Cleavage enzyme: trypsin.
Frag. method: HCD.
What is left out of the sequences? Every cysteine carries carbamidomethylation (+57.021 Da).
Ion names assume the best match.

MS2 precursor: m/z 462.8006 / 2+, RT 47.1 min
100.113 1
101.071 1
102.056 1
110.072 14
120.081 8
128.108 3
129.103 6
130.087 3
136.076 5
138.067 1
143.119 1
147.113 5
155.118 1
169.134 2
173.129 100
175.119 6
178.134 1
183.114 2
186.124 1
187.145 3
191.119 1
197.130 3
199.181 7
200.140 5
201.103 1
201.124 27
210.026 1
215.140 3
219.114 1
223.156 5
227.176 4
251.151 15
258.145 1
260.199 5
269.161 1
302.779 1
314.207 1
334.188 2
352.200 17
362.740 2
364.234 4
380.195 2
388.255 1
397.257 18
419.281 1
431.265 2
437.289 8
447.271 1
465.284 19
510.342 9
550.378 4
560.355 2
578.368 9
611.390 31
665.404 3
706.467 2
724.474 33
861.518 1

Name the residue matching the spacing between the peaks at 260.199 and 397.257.
gap=137.058; residue=histidine (H); residue mass=137.059

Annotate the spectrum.
147.113 y1, 260.199 y2, 397.257 y3, 510.342 y4, 611.390 y5, 724.474 y6, 362.740 y6++, 419.281 y7++, 201.124 b2, 314.207 b3, 665.404 b6, 129.103 y1-H2O, 130.087 y1-NH3, 706.467 y6-H2O, 183.114 b2-H2O, 173.129 a2, 187.145 internal IT-CO, 197.130 internal IT-H2O, 199.181 internal LI-CO, 215.140 internal IT, 223.156 internal LH-CO, 227.176 internal LI, 251.151 internal LH, 334.188 internal TLH-H2O, 352.200 internal TLH, 364.234 internal LHL, 465.284 internal ITLH, 110.072 imm H

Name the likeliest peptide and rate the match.
SLITLHLK
P(correct): 98%